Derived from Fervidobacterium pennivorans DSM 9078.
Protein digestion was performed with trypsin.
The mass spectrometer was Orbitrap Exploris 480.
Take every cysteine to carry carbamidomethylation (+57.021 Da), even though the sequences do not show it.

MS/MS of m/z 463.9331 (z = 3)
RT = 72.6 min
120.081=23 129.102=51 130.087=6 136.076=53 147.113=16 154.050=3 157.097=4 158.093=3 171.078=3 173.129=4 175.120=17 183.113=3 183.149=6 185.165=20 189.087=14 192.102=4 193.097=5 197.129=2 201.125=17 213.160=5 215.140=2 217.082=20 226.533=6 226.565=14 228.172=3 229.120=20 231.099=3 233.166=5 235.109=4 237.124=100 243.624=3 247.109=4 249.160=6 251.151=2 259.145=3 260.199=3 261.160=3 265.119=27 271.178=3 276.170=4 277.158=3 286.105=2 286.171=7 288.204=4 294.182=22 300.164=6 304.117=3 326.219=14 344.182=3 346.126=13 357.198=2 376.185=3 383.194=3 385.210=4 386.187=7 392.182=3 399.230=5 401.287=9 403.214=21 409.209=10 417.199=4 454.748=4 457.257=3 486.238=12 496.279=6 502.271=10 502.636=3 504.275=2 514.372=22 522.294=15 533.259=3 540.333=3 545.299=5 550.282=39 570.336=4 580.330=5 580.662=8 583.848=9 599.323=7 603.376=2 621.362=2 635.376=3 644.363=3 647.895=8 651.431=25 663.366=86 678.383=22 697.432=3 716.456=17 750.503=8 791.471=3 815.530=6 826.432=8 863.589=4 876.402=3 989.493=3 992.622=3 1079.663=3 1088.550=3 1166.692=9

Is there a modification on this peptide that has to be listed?
No modification to report.

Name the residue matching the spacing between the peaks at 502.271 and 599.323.
Measured gap 97.052 versus residue mass 97.053: a match to proline (P).

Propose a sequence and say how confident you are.
MKELPIGVIDFK, probability 99%

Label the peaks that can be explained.
120.081: imm. F, 129.102: y(1)-H2O+, 130.087: y(1)-NH3+, 147.113: y(1)+, 276.170: y(2)-H2O+, 277.158: y(2)-NH3+, 294.182: y(2)+, 300.164: b(5)++, 392.182: y(3)-NH3+, 409.209: y(3)+, 502.271: b(4)+, 522.294: y(4)+, 599.323: b(5)+, 621.362: y(5)+, 678.383: y(6)+, 791.471: y(7)+

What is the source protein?
AAA-ATPase-like domain-containing protein (Ferpe_1723, H9UE36), residues 1 to 12.

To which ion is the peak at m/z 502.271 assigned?
m/z 502.271, ion b(4)+, the first 4 residues (MKEL), charge 1+.

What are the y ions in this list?
y1, y2, y3, y4, y5, y6 and y7.